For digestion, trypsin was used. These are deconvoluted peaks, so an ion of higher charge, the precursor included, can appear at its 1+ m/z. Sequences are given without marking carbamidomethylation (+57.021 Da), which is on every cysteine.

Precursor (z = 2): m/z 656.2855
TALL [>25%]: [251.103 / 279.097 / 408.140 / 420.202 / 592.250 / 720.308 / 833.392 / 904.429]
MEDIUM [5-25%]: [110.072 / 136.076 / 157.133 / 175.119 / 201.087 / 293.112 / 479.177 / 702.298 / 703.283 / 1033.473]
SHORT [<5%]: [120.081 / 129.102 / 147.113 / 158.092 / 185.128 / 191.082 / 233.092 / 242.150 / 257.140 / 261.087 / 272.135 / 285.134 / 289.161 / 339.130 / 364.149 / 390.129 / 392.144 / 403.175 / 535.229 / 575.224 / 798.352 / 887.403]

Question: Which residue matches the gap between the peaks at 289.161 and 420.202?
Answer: The spacing comes out at 131.041. That corresponds to methionine (M), residue mass 131.040.

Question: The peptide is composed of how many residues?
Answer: A total of 11 residues.

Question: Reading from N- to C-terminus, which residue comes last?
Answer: Arginine (R)

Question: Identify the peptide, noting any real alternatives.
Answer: DYEALQGDMNR, 0.99

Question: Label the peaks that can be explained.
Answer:
immonium Y	136.076
int AL-28	157.133
y1-17	158.092
y1	175.119
int AL	185.128
int EA	201.087
int LQ	242.150
a2	251.103
b2-18	261.087
y2-17	272.135
b2	279.097
y2	289.161
int YE	293.112
int YEA	364.149
b3-18	390.129
y3-17	403.175
b3	408.140
y3	420.202
b4	479.177
y4	535.229
y5-17	575.224
y7	833.392
y8-17	887.403
y8	904.429
y9	1033.473

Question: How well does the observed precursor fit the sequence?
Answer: The calculated value is m/z 656.2853, and the resulting error is +0.3 ppm.

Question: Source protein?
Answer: Kinesin-like protein (LOC118266680, A0A9R0EI14, Spodoptera frugiperda), residues 470 to 480; it is shared, with other genes numbering 2.

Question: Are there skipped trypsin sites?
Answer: None were missed.

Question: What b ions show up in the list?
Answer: b2, b3 and b4.